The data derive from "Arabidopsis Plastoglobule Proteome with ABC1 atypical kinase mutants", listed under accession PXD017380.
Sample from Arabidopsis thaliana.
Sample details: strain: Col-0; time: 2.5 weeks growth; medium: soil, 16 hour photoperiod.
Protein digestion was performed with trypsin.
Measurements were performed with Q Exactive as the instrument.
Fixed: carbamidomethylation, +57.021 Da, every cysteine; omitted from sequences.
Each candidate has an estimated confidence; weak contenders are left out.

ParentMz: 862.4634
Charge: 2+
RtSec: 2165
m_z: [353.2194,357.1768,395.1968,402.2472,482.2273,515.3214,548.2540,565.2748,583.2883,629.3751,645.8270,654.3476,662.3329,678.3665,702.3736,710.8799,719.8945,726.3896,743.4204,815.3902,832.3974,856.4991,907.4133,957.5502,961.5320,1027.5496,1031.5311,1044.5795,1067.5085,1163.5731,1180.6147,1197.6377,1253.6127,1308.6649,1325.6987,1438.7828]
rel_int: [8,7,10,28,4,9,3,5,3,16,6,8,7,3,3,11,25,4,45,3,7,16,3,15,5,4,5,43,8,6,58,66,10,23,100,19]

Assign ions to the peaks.
y(4) 402.2472 | y(6) 629.3751 | y(7) 743.4204 | y(8) 856.4991 | y(9) 957.5502 | y(10) 1044.5795 | y(11) 1197.6377 | y(12) 1325.6987 | y(13) 1438.7828 | y(13)(2+) 719.8945 | y(7)-17 726.3896 | y(10)-17 1027.5496 | y(11)-17 1180.6147 | y(12)-17 1308.6649 | y(12)-18(2+) 654.3476 | b(6)-18 662.3329

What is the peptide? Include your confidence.
EGVIQH[Oxidation]STINNLGIGR (confidence 0.90)

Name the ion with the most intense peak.
The ion y(12) accounts for m/z 1325.6987: the last 12 residues (QHSTINNLGIGR), charge 1+.

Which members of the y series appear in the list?
y4, y6, y7, y8, y9, y10, y11, y12 and y13.

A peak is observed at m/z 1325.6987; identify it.
The ion observed at m/z 1325.6987 is y(12). It represents the last 12 residues (QHSTINNLGIGR), charge 1+.

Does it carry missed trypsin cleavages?
No site was missed.